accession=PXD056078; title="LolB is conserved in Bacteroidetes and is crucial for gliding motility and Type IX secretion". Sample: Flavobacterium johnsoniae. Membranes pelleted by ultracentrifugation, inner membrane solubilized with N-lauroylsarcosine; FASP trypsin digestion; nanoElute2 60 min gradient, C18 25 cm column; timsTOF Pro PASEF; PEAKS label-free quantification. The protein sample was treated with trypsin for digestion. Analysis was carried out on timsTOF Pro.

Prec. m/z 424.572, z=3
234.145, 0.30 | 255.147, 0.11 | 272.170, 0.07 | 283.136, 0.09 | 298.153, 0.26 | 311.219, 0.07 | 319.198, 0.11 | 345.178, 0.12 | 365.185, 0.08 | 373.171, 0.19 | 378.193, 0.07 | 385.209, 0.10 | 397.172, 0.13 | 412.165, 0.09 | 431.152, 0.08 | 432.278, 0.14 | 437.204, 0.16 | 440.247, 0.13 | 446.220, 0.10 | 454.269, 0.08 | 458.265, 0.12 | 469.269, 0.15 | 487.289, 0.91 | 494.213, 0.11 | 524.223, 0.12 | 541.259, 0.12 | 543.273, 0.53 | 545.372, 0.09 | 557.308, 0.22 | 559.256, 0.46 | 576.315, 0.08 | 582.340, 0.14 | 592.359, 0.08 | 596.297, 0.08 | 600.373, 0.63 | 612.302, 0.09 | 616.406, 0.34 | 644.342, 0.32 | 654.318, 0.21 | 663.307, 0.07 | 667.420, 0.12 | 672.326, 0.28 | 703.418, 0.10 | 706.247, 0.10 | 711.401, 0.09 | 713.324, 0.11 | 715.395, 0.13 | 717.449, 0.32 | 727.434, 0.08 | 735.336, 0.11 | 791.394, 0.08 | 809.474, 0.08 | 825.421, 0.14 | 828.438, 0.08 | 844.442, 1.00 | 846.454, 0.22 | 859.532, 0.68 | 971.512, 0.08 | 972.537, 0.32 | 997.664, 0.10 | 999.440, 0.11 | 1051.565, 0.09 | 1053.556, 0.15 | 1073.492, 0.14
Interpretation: IWKEDIGPVSK, 0.50; or LWKEDIGPVSK, 0.50
Neutral mass: 1270.694 Da
Matched peaks, taking the likeliest candidate: y2 at 234.145; internal KED at 373.171; y5 at 487.289; b4 at 557.308; y6 at 600.373; y7 at 715.395; b7-NH3 at 825.421; y8 at 844.442; y9 at 972.537